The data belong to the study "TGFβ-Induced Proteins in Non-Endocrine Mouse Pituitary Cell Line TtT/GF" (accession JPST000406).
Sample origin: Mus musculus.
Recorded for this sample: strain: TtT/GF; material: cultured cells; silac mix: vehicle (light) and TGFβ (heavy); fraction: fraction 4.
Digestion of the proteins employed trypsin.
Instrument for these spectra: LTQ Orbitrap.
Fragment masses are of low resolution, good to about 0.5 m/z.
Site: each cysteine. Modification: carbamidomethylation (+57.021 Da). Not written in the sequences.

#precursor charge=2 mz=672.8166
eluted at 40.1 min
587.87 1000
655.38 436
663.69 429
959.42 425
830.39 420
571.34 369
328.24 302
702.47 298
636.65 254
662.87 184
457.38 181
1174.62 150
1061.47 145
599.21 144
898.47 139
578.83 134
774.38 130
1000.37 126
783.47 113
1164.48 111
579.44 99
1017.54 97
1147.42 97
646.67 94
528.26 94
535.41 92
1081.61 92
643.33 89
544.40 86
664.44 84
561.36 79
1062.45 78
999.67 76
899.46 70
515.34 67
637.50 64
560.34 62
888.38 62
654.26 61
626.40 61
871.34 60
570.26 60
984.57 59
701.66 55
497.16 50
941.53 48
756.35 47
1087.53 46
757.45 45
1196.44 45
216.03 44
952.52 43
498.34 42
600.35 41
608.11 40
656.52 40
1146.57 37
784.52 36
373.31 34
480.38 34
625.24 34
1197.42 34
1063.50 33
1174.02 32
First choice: GISQEQMNEFR(+6.02)
Estimated probability: 99%
Other candidates: none
Mods: a heavy SILAC label on R11
Theoretical neutral mass: 1343.6235 Da
Precursor mass error: -3.6 ppm
Explained intensity: 63%
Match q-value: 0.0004
Protein: Alpha-actinin-1 (Actn1, Q7TPR4)
Position in protein: 742-752
Taxon: Mus musculus
Precursor neutral mass: 1343.619 Da
Matched peaks:
* 328.24 = y2
* 457.38 = y3
* 480.38 = y7^2
* 497.16 = b5-H2O
* 515.34 = b5
* 535.41 = y8-H2O^2
* 544.40 = y8^2
* 571.34 = y4
* 578.83 = y9-H2O^2
* 587.87 = y9^2
* 625.24 = b6-H2O
* 626.40 = b6-NH3
* 643.33 = b6
* 663.69 = parent-H2O^2
* 702.47 = y5
* 756.35 = b7-H2O
* 774.38 = b7
* 830.39 = y6
* 871.34 = b8-NH3
* 888.38 = b8
* 941.53 = y7-H2O
* 959.42 = y7
* 1000.37 = b9-NH3
* 1017.54 = b9
* 1087.53 = y8
* 1146.57 = b10-H2O
* 1147.42 = b10-NH3
* 1164.48 = b10
* 1174.62 = y9